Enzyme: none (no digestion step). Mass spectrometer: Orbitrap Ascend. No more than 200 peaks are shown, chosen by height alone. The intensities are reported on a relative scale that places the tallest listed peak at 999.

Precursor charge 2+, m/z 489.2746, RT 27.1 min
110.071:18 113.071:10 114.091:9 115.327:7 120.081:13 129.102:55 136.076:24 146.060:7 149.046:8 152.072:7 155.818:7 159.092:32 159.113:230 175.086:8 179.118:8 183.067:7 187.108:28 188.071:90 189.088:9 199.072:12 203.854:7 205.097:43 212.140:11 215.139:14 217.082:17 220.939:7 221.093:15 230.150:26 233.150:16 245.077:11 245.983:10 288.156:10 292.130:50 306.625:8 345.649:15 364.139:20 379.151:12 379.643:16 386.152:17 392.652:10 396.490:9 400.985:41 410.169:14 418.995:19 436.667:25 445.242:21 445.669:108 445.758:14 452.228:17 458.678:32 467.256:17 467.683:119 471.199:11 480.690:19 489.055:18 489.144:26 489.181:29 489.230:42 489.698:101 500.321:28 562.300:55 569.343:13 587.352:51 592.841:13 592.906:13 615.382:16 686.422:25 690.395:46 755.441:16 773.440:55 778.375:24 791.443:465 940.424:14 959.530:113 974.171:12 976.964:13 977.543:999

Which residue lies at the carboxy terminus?
Tryptophan (W).

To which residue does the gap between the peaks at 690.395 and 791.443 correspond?
They sit 101.048 apart, and that matches threonine (T) (residue mass 101.048).

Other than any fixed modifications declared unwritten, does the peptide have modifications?
No modifications to list.

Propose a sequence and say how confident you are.
1) SVTKKAASW: firm, 99%

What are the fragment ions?
205.097: y1 +W, 292.130: y2 +S, 562.300: y5 +KAA, 690.395: y6 +K, 791.443: y7 +T, 445.758: y8(2+) +V, 187.108: b2 +SV, 288.156: b3 +T, 615.382: b6 +KKA, 686.422: b7 +A, 755.441: b8-18, 159.113: a2, 977.543: parent, 159.092: Imm-W

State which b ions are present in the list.
b2, b3, b6 and b7.

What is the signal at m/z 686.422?
m/z 686.422, ion b7, the first 7 residues (SVTKKAA), charge 1+.